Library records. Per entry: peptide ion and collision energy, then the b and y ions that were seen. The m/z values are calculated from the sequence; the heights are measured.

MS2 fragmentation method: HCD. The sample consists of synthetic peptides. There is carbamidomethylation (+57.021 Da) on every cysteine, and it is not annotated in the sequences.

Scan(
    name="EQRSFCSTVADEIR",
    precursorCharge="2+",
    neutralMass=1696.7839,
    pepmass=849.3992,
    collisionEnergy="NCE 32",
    peaks=[(175.1190, 29, "y1"), (288.2030, 59, "y2"), (414.2096, 7, "b3"), (417.2456, 51, "y3"), (448.1900, 2, "b7++"), (532.2725, 4, "y4"), (603.3097, 9, "y5"), (641.2800, 2, "b11++"), (702.3781, 2, "y6"), (720.8486, 5, "y12++"), (784.8779, 100, "y13++"), (803.4258, 6, "y7"), (808.3406, 2, "b6"), (890.4578, 10, "y8"), (895.3727, 2, "b7"), (996.4203, 2, "b8"), (1050.4884, 12, "y9"), (1095.4888, 7, "b9"), (1166.5259, 5, "b10"), (1197.5569, 7, "y10"), (1281.5529, 44, "b11"), (1284.5889, 14, "y11"), (1410.5955, 25, "b12"), (1523.6794, 2, "b13")]
)

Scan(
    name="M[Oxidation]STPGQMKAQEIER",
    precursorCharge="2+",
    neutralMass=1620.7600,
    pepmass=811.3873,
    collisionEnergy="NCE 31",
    peaks=[(175.1190, 14, "y1"), (235.0747, 38, "b2"), (336.1224, 4, "b3"), (417.2456, 4, "y3"), (546.2882, 6, "y4"), (595.3033, 6, "y10++"), (643.8297, 100, "y11++"), (674.3468, 4, "y5"), (694.3536, 22, "y12++"), (745.3839, 26, "y6"), (873.4789, 20, "y7"), (1004.5193, 18, "y8"), (1132.5779, 6, "y9"), (1189.5994, 6, "y10"), (1286.6521, 52, "y11")]
)

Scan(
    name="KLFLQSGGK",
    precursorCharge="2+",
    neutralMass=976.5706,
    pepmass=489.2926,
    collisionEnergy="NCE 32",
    peaks=[(147.1128, 5, "y1"), (204.1343, 6, "y2"), (242.1863, 8, "b2"), (261.1557, 16, "y3"), (348.1878, 30, "y4"), (389.2547, 2, "b3"), (476.2463, 19, "y5"), (502.3388, 3, "b4"), (589.3304, 31, "y6"), (630.3973, 1, "b5"), (736.3988, 100, "y7"), (831.4723, 4, "b8"), (849.4828, 57, "y8")]
)

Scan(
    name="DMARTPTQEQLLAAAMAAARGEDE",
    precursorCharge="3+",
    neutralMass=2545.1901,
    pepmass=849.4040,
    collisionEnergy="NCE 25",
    peaks=[(148.0604, 60, "y1"), (263.0874, 40, "y2"), (605.2526, 40, "y5"), (636.3061, 80, "b11++"), (676.2897, 40, "y6"), (692.8481, 40, "b12++"), (728.3666, 60, "b13++"), (747.3268, 60, "y7"), (763.8852, 80, "b14++"), (799.4037, 100, "b15++"), (818.3639, 60, "y8"), (864.9240, 20, "b16++"), (900.4426, 20, "b17++"), (949.4044, 40, "y9"), (1020.4415, 40, "y10"), (1049.5303, 80, "b20++"), (1091.4786, 20, "y11"), (1142.5623, 40, "b22++"), (1162.5157, 20, "y12")]
)

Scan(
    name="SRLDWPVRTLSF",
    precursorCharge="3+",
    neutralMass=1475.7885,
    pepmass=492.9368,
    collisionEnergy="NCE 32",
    peaks=[(166.0863, 91, "y1"), (244.1404, 6, "b2"), (253.1183, 23, "y2"), (410.2398, 6, "y7++"), (472.2514, 100, "b4"), (505.7802, 15, "b8++"), (556.3040, 19, "b9++"), (612.8460, 25, "b10++"), (623.3511, 15, "y5"), (656.3621, 43, "b11++"), (658.3307, 33, "b5"), (722.4196, 24, "y6"), (819.4723, 46, "y7")]
)